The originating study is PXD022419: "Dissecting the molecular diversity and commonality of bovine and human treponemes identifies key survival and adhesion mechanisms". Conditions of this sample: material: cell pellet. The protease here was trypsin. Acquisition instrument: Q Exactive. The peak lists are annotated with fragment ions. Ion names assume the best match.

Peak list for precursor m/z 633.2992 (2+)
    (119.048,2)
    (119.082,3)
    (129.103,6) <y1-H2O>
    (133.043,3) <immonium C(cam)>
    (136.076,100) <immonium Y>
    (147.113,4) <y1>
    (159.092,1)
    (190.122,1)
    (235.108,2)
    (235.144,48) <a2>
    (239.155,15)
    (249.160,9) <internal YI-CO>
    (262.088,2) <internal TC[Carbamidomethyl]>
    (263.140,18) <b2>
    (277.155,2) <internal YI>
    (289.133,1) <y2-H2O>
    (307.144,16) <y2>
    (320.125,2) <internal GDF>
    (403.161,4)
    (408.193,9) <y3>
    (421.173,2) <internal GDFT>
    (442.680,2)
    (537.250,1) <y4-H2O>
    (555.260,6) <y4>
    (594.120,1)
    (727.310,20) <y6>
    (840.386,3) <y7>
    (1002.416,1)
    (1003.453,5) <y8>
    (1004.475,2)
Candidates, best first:
1. YVYIGDFTC[Carbamidomethyl]K, 99%
PTMs: carbamidomethylation on C9; Molecular formula: C59H84N12O17S; Calculated monoisotopic mass: 1264.5798 Da; Source protein: Uncharacterized protein (HMPREF9195_01401, A0AA87TEQ8); Observed mass: 1264.584 Da; Order not fixed by the main ion series: Y1-V2, G5-D6